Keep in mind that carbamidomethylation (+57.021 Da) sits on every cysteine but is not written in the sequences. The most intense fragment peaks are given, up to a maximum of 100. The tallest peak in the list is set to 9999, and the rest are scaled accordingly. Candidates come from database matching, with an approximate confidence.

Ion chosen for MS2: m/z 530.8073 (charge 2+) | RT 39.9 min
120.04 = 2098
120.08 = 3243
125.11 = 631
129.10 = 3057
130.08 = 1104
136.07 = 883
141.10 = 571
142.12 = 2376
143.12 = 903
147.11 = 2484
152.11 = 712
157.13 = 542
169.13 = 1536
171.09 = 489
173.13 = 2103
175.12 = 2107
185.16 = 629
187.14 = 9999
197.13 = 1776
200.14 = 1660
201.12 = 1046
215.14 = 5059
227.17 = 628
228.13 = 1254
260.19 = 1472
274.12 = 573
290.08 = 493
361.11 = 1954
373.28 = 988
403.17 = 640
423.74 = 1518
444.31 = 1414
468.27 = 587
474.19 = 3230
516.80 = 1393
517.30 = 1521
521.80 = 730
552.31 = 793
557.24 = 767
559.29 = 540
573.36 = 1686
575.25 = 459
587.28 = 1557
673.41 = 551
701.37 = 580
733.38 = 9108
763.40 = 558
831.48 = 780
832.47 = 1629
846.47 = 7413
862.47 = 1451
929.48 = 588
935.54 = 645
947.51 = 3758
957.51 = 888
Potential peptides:
1. LTICEAILK (0.99)
Modified residues: only the fixed ones | Elemental formula: C47H85N11O14S | Mass error: +0.2 ppm | Explained intensity: 57% | Cleavages seen: 8 of 8 | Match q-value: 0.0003
Peaks accounted for:
| m/z | ion |
|---|---|
| 187.14 | a_2 |
| 733.38 | y_6 |
| 846.47 | y_7 |
| 215.14 | b_2 |
| 947.51 | y_8 |
| 129.10 | y_1-H2O |
| 147.11 | y_1 |
| 361.11 | int. CEA |
| 197.13 | b_2-H2O |
| 573.36 | y_5 |
| 423.74 | y_7++ |
| 260.19 | y_2 |
| 444.31 | y_4 |
| 130.08 | y_1-NH3 |
| 373.28 | y_3 |
| 521.80 | precursor-H2O++ |
| 227.17 | int. IL |
| 274.12 | int. IC |
| 290.08 | int. CE |

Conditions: The enzyme used for digestion was trypsin. Setup: Orbitrap Exploris 480, HCD.